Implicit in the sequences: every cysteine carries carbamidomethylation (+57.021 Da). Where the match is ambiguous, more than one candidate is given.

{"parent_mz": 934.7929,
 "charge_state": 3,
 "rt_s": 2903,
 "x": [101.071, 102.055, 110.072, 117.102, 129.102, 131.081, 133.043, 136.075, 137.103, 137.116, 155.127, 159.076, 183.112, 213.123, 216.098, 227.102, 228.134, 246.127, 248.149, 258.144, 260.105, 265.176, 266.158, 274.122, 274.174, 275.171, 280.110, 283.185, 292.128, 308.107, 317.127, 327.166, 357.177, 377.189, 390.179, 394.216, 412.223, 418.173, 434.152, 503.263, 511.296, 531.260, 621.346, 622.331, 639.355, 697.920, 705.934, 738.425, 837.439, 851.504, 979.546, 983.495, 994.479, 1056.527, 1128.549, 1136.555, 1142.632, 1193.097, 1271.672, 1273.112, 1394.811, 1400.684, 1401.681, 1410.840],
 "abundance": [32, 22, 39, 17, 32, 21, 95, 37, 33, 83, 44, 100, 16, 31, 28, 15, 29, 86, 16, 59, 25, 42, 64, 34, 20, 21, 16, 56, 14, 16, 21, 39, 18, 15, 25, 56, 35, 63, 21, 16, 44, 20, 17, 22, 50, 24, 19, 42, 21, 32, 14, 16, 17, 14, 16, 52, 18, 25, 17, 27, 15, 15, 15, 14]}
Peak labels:
m/z 155.13: y1
m/z 283.19: y2
m/z 412.22: y3
m/z 511.30: y4
m/z 639.36: y5
m/z 738.43: y6
m/z 851.50: y7
m/z 1142.63: y9
m/z 1271.67: y10
m/z 837.44: y13²⁺
m/z 1056.53: y16²⁺
m/z 1136.56: y17²⁺
m/z 1193.10: y18²⁺
m/z 1273.11: y19²⁺
m/z 159.08: b2
m/z 258.14: b3
m/z 418.17: b4
m/z 531.26: b5
m/z 137.12: y1-H2O
m/z 265.18: y2-H2O
m/z 266.16: y2-NH3
m/z 394.22: y3-H2O
m/z 621.35: y5-H2O
m/z 622.33: y5-NH3
m/z 131.08: a2
m/z 390.18: a4
m/z 503.26: a5
m/z 1401.68: precursor²⁺
m/z 228.13: internal VQ
m/z 246.13: internal CI-CO
m/z 260.11: internal VC
m/z 274.12: internal CI
m/z 274.17: internal HK[Label:13C(6)15N(2)]
m/z 280.11: internal CF-CO
m/z 292.13: internal YQ
m/z 308.11: internal CF
m/z 317.13: internal GVC
m/z 357.18: internal QVE
m/z 434.15: internal CIC
m/z 101.07: imm(Q)
m/z 102.06: imm(E)
m/z 110.07: imm(H)
m/z 133.04: imm(C(cam))
m/z 136.08: imm(Y)
Peptide call: TGVCICFYQHK[Label:13C(6)15N(2)]EEYQLVQVEQK[Label:13C(6)15N(2)]
Match probability: 99%
Modified residues: a heavy SILAC label on K11 and a heavy SILAC label on K22
Elemental formula: C111[13C]12H188N28[15N]4O38S2
Calculated monoisotopic mass: 2801.3488 Da
Error: +2.9 ppm
Intensity explained: 80%
Bonds covered: 15 of 21
Organism: Homo sapiens
Observed mass: 2801.357 Da

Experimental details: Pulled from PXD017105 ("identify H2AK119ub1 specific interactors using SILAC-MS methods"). Sample: Homo sapiens. The study seeks nuclear proteins that bind specifically to nucleosomes carrying H2A lysine 119 monoubiquitination. Immobilised unmodified H2A or H2AK119ub1 mononucleosomes were incubated with SILAC light or heavy 293T nuclear extracts, and the pull-downs were combined and analysed in forward and label-swapped reverse experiments, each in duplicate. Recorded for this sample: strain: HEK293T; material: nuclear extract pull-down; extract: mononucleosome pull-down, in-gel digest; bait: H2AK119ub1 mononucleosome and unmodified H2A mononucleosome mixed. Proteolysis: trypsin. The instrument in this experiment was Q Exactive; ions were fragmented by HCD.